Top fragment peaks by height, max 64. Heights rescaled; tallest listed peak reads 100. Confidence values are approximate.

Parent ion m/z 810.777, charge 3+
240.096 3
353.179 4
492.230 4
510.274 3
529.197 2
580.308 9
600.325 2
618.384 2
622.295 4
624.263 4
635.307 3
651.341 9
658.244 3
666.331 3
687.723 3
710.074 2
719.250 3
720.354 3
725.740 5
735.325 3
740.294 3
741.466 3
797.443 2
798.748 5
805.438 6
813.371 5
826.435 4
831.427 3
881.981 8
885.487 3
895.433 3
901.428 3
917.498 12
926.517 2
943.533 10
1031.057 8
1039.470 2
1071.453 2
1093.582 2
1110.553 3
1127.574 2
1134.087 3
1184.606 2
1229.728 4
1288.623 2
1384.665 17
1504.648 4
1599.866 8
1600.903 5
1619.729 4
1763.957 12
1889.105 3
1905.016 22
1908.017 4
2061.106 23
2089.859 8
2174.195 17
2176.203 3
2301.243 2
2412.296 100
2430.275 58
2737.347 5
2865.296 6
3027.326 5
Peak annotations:
240.096,b2-NH3
353.179,b3-NH3
580.308,b5-NH3
618.384,y5
651.341,b6-NH3
831.427,b7
881.981,y15++
917.498,y16++
926.517,b8-H2O
943.533,y8
1031.057,y18++
1134.087,b20-NH3++
1184.606,b10-NH3
1229.728,y11
1599.866,y14
1905.016,y17
2061.106,y18
2174.195,y19
Candidate peptides:
- QQIK[Formyl]AAYLQETGKPLDETLKK (prob. 40%)

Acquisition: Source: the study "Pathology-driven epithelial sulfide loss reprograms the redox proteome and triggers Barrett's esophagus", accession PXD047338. Derived from Homo sapiens. Sample conditions: material: esophageal biopsy. Protease used: trypsin. The data come from timsTOF Pro 2.